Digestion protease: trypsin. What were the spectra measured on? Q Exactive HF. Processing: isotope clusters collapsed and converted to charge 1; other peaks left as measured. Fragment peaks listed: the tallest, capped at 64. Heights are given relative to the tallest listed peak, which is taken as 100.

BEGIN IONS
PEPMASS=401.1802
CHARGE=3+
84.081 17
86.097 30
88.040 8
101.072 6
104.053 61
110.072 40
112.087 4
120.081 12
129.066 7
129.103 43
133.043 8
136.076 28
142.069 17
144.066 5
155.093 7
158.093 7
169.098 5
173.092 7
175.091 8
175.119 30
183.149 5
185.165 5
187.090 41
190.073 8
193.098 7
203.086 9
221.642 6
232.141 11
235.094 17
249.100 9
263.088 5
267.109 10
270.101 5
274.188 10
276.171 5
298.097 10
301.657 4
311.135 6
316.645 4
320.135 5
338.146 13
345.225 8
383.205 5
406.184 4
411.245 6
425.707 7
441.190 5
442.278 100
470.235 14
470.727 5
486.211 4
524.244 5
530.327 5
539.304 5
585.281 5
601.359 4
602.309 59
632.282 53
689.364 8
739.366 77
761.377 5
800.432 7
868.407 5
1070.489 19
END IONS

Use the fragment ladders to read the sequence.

The precursor at m/z 401.1802 with charge 3+ has a neutral mass of 1200.519 Da.

Starting from water plus a proton (19.018), the y series reads from the C-terminus:
y1 175.119: +156.101 = R
y2 232.141: +57.022 = G
y3 345.225: +113.084 = L/I
y4 442.278: +97.053 = P
y5 602.309: +160.031 = C(+57.02)
y6 739.366: +137.057 = H
y7 868.407: +129.041 = E
y9 1070.489: +202.082 = perhaps A + M, or T + T (order unknown)
MH+ - last y ion: 131.04 = M

Together the steps give M[202.082 Da]EHC[+57.0215]PLGR, with each open stretch written as its mass. Read L as L or I.

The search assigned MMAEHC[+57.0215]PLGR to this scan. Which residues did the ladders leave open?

MA accounts for the 202.082 gap (calc. 202.078).
Calculated mass 1200.520 Da; observed 1200.519 Da.

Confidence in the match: 99%
Fragment annotation:
- 175.119: y1+
- 232.141: y2+
- 345.225: y3+
- 442.278: y4+
- 221.642: y4++
- 602.309: y5+
- 301.657: y5++
- 739.366: y6+
- 868.407: y7+
- 1070.489: y9+
- 263.088: b2+
- 158.093: y1-NH3+
- 585.281: y5-NH3+
- 425.707: y7-H2O++
- 235.094: a2+
- 175.091: internal MA-CO
- 203.086: internal MA
- 249.100: internal EH-H2O
- 267.109: internal EH
- 270.101: internal HC[+57.0215]-CO
- 298.097: internal HC[+57.0215]
- 320.135: internal AEH-H2O
- 338.146: internal AEH
- 86.097: immonium L/I
- 104.053: immonium M
- 110.072: immonium H
- 112.087: immonium R-NH3
- 133.043: immonium C(cam)